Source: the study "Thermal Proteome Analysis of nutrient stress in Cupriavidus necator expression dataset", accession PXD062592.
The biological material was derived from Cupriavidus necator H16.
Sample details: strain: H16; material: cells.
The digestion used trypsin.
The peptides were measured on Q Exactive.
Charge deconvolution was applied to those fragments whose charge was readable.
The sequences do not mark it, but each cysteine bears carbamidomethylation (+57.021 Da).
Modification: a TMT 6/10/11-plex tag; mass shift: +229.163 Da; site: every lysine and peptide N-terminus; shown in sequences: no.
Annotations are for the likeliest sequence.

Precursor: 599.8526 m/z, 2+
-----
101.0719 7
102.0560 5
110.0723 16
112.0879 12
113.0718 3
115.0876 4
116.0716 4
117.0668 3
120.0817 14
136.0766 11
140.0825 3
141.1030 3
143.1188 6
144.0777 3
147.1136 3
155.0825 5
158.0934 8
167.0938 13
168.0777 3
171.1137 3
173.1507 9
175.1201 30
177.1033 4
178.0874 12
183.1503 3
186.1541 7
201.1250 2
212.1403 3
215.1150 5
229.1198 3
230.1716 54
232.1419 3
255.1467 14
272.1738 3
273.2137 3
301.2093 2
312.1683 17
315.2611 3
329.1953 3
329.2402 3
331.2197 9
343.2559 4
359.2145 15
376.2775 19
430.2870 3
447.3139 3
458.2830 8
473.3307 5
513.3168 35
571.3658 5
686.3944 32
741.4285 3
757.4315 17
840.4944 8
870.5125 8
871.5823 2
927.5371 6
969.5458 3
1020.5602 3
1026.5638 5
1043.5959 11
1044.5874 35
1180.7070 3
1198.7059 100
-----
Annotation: 1198.7059 = precursor; 230.1716 = cleaved tag; 513.3168 = y5; 686.3944 = b4; 175.1201 = y1; 757.4315 = b5; 312.1683 = y3-NH3; 359.2145 = b1; 255.1467 = y2-NH3; 112.0879 = imm R-NH3; 331.2197 = a1; 840.4944 = y8; 870.5125 = b6; 158.0934 = y1-NH3; 458.2830 = b2; 927.5371 = b7; 571.3658 = b3; 102.0560 = imm E; 272.1738 = y2; 741.4285 = y7; 430.2870 = a2; 329.1953 = y3
Leading candidate: EVIDALGPR
ID confidence: 0.99
Modified residues: only the fixed ones | Molecular formula: C50[13C]4H92N13[15N]O16 | Mass error: -1.2 ppm | Intensity explained: 60% | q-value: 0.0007 | Source protein: 2-hydroxyacid dehydrogenase (H16_A0679, Q0KDU4) | Residues: 216-224 | Neutral mass: 1197.691 Da | Order taken from the database: none